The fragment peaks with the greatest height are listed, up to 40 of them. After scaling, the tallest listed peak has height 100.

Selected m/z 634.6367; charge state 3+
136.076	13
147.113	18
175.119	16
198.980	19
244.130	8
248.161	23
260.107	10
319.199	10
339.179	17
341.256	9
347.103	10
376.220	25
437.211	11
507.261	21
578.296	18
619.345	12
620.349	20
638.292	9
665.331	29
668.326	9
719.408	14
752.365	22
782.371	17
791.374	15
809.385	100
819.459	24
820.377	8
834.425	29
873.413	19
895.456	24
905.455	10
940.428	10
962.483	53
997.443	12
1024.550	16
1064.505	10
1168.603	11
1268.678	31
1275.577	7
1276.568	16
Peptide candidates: {"KIVFAC[+57.0215]DAGMGSSAMGATK": "99%"}
PTMs: carbamidomethylation on C6
Formula: C79H132N22O26S3
Precursor error: +2.0 ppm
Bonds covered: 13 of 18
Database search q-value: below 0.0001
Source protein: PTS system mannitol-specific EIICBA component (mtlA, A0A0B7H307)
Neutral mass: 1900.888 Da
Fragment assignments:
y1: 147.113
y2: 248.161
int AGM: 260.107
y3: 319.199
b3: 341.256
int AC[+57.0215]D: 347.103
y4: 376.220
y5: 507.261
y6: 578.296
y7: 665.331
y8: 752.365
y9-H2O: 791.374
y9: 809.385
b7: 834.425
b8: 905.455
y10: 940.428
b9: 962.483
y11: 997.443

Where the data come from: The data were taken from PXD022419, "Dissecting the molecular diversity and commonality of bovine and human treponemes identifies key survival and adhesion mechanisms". Conditions of this sample: organism: Treponema phagedenis; material: cell pellet. The digest was prepared with trypsin. Run on Q Exactive.